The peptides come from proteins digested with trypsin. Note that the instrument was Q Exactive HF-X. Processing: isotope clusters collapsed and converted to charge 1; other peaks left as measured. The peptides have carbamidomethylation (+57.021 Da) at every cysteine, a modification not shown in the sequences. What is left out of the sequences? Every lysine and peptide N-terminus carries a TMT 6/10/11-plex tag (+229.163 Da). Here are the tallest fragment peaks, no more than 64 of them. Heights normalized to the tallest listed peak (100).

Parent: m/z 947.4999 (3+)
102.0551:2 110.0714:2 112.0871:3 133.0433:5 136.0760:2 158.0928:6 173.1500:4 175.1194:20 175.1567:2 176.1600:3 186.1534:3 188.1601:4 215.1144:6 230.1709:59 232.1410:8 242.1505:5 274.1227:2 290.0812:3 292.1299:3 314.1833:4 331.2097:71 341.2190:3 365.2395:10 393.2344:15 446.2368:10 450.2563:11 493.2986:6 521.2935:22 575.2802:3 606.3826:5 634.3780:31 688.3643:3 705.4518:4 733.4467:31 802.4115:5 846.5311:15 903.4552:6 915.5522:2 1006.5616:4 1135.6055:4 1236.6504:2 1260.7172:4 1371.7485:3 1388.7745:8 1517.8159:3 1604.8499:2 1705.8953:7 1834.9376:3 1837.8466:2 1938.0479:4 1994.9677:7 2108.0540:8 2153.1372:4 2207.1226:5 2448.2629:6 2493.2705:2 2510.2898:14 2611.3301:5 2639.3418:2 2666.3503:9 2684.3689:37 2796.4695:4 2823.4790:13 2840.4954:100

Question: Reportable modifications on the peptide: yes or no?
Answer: Modifications to report: none.

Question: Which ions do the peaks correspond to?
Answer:
175.1194  y1
232.1410  y2
331.2097  y3
446.2368  y4
575.2802  y5
688.3643  y6
802.4115  y7
903.4552  y8
1260.7172  y9
1388.7745  y10
1517.8159  y11
1604.8499  y12
1705.8953  y13
1834.9376  y14
1994.9677  y15
2108.0540  y16
2207.1226  y17
2448.2629  y20
393.2344  b1
450.2563  b2
521.2935  b3
634.3780  b4
733.4467  b5
846.5311  b6
1006.5616  b7
1135.6055  b8
1236.6504  b9
1938.0479  b13
2153.1372  b15
2510.2898  b18
158.0928  y1-NH3
215.1144  y2-NH3
314.1833  y3-NH3
1371.7485  y10-NH3
2493.2705  b18-NH3
365.2395  a1
493.2986  a3
606.3826  a4
705.4518  a5
2840.4954  prec
242.1505  internal GAL
274.1227  internal IC
290.0812  internal CE
341.2190  internal GALV
102.0551  imm E
112.0871  imm R-NH3
133.0433  imm C(cam)
136.0760  imm Y
230.1709  tag ion

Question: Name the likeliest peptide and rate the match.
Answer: YGALVICETSEQKTNLEDVGR
Certainty: confident, 99%

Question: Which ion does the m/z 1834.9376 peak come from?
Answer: m/z 1834.9376 is labelled y14, which refers to the last 14 residues (ETSEQKTNLEDVGR), charge 1+.

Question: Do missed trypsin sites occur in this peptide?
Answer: Missed cleavage count: 1; located after K13.

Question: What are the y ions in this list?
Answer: y1, y2, y3, y4, y5, y6, y7, y8, y9, y10, y11, y12, y13, y14, y15, y16, y17 and y20.